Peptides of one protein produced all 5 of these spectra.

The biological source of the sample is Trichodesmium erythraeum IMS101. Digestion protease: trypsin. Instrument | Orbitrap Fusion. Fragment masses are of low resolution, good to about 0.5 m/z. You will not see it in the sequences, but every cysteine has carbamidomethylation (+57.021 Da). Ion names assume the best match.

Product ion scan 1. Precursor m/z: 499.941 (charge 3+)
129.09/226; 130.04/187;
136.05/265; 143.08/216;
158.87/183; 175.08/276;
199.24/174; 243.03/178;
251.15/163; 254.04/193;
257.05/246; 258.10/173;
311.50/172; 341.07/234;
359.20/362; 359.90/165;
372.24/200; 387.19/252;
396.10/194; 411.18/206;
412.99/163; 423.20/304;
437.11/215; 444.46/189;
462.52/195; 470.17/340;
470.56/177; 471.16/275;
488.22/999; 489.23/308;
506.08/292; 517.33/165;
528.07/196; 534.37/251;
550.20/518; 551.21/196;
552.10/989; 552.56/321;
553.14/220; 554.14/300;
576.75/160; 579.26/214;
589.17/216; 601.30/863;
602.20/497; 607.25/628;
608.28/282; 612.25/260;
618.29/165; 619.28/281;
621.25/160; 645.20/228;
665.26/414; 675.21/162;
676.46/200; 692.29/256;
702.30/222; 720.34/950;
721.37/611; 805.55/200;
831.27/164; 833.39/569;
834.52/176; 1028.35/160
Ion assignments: 175.08 [y1], 423.20 [y3], 437.11 [b4], 550.20 [b5], 551.21 [b5+i], 552.10 [y4], 607.25 [b6], 608.28 [b6+i], 665.26 [y5], 702.30 [b7-18], 720.34 [b7], 833.39 [b8], 834.52 [b8+i]
Ranked matches:
1) GELHLGILIETM[+15.9949]R [99%]

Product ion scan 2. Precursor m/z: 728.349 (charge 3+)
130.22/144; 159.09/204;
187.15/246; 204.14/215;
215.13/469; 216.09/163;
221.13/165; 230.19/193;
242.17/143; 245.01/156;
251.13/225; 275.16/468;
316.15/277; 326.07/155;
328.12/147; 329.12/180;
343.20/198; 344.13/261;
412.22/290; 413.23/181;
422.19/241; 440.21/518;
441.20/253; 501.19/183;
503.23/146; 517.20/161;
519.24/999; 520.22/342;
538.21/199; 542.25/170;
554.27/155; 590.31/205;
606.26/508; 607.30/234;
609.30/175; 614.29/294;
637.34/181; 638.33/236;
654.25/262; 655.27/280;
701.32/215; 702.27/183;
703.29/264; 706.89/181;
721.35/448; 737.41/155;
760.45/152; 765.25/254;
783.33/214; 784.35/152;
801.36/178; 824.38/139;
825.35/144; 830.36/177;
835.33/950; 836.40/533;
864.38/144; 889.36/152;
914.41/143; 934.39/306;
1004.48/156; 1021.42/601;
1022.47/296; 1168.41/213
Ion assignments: 187.15 [a2 or y2-17], 204.14 [y2], 215.13 [b2], 275.16 [y3], 316.15 [a3], 326.07 [b3-18], 344.13 [b3], 422.19 [y4], 501.19 [y5-18], 519.24 [y5], 520.22 [y5+i], 542.25 [b5], 606.26 [y6], 607.30 [y6+i], 655.27 [b6], 701.32 [y13^2], 703.29 [y7-18], 721.35 [y7], 765.25 [b7-18 or y14^2], 783.33 [b7], 835.33 [y8], 836.40 [y8+i], 914.41 [b8], 934.39 [y9], 1021.42 [y10], 1022.47 [y10+i], 1168.41 [y11]
Ranked matches:
1) VDEPTLQMTFSVNDSPFAGK [99%]

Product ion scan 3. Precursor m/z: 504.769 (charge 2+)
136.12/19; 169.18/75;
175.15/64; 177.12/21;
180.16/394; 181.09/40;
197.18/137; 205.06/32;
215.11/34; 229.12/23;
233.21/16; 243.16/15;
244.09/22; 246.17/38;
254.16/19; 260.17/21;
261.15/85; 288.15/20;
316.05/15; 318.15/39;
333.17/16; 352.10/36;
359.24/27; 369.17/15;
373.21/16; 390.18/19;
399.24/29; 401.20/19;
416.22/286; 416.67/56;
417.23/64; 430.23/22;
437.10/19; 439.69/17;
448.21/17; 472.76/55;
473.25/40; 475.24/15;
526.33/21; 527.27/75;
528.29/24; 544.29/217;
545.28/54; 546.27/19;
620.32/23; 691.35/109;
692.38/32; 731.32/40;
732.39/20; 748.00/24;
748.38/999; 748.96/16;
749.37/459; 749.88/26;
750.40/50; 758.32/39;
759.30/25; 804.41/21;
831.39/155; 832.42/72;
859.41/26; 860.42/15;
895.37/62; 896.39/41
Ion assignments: 175.15 [y1], 229.12 [y2-17], 246.17 [y2], 261.15 [b2], 318.15 [b3], 359.24 [y3], 399.24 [y4-17], 416.22 [y4], 526.33 [y5-18], 527.27 [y5-17], 528.29 [y5-17+i], 544.29 [y5], 545.28 [y5+i], 691.35 [y6], 692.38 [y6+i], 731.32 [y7-17], 732.39 [y7-17+i], 748.38 [y7], 895.37 [y8], 896.39 [y8+i]
Ranked matches:
1) LM[+15.9949]GFQGLAR [99%]

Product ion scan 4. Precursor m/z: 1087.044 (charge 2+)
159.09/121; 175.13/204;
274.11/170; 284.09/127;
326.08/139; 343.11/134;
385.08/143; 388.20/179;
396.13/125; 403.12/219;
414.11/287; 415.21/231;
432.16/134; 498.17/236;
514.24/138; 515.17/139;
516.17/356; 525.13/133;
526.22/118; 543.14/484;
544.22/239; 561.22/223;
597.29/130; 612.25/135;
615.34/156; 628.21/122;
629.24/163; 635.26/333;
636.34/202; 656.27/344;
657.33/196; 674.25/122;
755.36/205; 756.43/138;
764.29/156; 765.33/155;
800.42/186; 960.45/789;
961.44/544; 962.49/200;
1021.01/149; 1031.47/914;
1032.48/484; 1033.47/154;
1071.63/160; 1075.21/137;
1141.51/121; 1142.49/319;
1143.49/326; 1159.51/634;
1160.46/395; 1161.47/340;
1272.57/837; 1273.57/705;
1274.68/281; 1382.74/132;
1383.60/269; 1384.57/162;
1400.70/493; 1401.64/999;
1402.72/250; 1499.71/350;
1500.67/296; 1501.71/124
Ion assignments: 159.09 [b2], 175.13 [y1], 414.11 [b5-18], 432.16 [b5], 543.14 [b6-18], 561.22 [b6], 635.26 [y5], 656.27 [b7-18], 657.33 [b7-18+i], 674.25 [b7], 755.36 [b8-18], 764.29 [y6], 960.45 [y8], 961.44 [y8+i], 1031.47 [y9], 1032.48 [y9+i], 1141.51 [y10-18], 1142.49 [b11], 1159.51 [y10], 1160.46 [y10+i], 1272.57 [y11], 1273.57 [y11+i], 1382.74 [y12-18], 1383.60 [y12-17], 1384.57 [y12-17+i], 1400.70 [y12], 1499.71 [y13], 1500.67 [y13+i]
Ranked matches:
1) SATGDELVQLQAPVEMSLER [99%]

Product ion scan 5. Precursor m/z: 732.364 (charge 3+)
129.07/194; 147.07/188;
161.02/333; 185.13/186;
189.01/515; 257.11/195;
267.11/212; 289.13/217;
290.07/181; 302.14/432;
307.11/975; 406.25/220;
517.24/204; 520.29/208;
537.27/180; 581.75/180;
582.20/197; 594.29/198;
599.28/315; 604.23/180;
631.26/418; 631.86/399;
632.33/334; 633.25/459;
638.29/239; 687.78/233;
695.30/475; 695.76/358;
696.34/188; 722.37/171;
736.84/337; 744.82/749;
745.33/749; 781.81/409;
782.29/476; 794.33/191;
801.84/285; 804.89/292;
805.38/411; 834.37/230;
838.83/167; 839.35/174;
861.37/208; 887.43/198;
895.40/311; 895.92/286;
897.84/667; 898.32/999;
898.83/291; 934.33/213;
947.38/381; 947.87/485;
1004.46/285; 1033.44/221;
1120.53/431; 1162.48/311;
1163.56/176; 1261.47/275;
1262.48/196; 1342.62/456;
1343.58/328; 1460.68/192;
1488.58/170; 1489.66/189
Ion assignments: 129.07 [y1-18], 147.07 [y1], 161.02 [a2], 189.01 [b2], 289.13 [y2-18], 302.14 [b3], 307.11 [y2], 406.25 [y3], 520.29 [y4], 537.27 [b10-18^2 or y13^3], 599.28 [y15^3], 633.25 [y5], 736.84 [y12^2], 782.29 [b14^2], 805.38 [y13^2], 838.83 [b15^2], 861.37 [y7], 895.40 [b16^2], 898.32 [y15^2], 947.87 [y16^2], 1004.46 [y17^2]
Ranked matches:
1) GMIVGEHNRPQDLDLNVCK [99%]

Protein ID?
Large ribosomal subunit assembly factor BipA (bipA, Q10WE5).

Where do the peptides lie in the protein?
LMGFQGLAR (254-262), VDEPTLQMTFSVNDSPFAGK (302-321), GELHLGILIETMR (362-374), GMIVGEHNRPQDLDLNVCK (520-538), SATGDELVQLQAPVEMSLER (547-566).

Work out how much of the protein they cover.
Coverage by residue: 81 of 596 (14%).